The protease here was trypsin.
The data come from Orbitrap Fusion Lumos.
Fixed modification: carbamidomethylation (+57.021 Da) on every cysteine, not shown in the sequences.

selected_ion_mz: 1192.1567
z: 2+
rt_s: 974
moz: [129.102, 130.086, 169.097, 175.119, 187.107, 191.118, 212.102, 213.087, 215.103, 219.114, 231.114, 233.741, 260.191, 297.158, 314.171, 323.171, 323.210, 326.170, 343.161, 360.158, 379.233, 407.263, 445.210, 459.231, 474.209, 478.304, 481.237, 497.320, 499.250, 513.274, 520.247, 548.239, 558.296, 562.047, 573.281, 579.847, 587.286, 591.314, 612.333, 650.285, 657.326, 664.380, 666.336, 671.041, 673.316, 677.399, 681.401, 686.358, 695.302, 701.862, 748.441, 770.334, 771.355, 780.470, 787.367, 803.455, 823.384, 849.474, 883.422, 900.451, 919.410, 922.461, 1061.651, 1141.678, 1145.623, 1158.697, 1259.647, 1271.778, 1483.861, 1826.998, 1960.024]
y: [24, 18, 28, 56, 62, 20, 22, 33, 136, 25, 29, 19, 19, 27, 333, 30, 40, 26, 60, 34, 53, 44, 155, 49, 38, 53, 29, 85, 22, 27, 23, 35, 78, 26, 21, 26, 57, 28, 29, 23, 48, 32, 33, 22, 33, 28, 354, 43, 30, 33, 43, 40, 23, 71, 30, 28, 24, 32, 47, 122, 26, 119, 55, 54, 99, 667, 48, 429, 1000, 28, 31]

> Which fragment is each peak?
m/z 175.119: y1
m/z 497.320: y4
m/z 681.401: y6
m/z 780.470: y7
m/z 1061.651: y10
m/z 1158.697: y11
m/z 579.847: y11²⁺
m/z 1271.778: y12
m/z 1483.861: y14
m/z 215.103: b2
m/z 314.171: b3
m/z 445.210: b4
m/z 558.296: b5
m/z 673.316: b6
m/z 787.367: b7
m/z 900.451: b8
m/z 664.380: y6-NH3
m/z 1141.678: y11-NH3
m/z 770.334: b7-NH3
m/z 883.422: b8-NH3
m/z 187.107: a2
m/z 169.097: int. PA
m/z 213.087: int. PD
m/z 231.114: int. VM
m/z 326.170: int. LPD
m/z 343.161: int. LDN
m/z 360.158: int. MLD
m/z 379.233: int. LPPA
m/z 478.304: int. PPALV
m/z 591.314: int. PDLPPA

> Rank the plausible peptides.
DVVMLDNLPDLPPALVPSPPKR 99%